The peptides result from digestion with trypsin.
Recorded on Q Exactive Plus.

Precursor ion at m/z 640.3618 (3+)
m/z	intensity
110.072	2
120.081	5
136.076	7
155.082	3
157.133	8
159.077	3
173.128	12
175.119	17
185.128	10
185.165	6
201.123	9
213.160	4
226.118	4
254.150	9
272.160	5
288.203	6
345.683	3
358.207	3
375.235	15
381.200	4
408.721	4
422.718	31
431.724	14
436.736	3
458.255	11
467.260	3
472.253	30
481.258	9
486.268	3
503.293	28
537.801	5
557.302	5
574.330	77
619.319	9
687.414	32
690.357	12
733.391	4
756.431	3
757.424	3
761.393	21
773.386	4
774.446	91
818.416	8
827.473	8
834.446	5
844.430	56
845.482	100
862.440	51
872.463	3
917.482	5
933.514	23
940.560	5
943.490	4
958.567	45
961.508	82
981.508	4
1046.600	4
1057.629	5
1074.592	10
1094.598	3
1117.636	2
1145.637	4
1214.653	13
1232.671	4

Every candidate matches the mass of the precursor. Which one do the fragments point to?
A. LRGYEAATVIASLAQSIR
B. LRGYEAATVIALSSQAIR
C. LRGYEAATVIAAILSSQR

LRGYEAATVIASLAQSIR (A). Match counts for b and y ions: 23 for A, 19 for B and 17 for C.

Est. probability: 0.99
Fragment assignments: {"immonium Y": 136.08, "internal-IA-CO": 157.13, "internal-AS": 159.08, "internal-TV-CO": 173.13, "y1": 175.12, "internal-IA": 185.13, "internal-VI-CO": 185.17, "internal-TV": 201.12, "internal-VI": 213.16, "internal-ATV-H2O": 254.15, "internal-ATV": 272.16, "y2": 288.20, "b6++": 345.68, "y3-NH3": 358.21, "y3": 375.24, "b7++": 381.20, "b8-H2O++": 422.72, "b8++": 431.72, "b9-H2O++": 472.25, "b9++": 481.26, "y4-NH3": 486.27, "y4": 503.29, "b10++": 537.80, "y5-NH3": 557.30, "y5": 574.33, "b5": 619.32, "y6": 687.41, "b6": 690.36, "y7-H2O": 756.43, "y7-NH3": 757.42, "b7": 761.39, "y7": 774.45, "y8-H2O": 827.47, "a8": 834.45, "b8-H2O": 844.43, "y8": 845.48, "b8": 862.44, "a9": 933.51, "y9-H2O": 940.56, "b9-H2O": 943.49, "y9": 958.57, "b9": 961.51, "a10": 1046.60, "y10": 1057.63, "b10": 1074.59, "a11": 1117.64, "b11": 1145.64, "b12-H2O": 1214.65, "b12": 1232.67}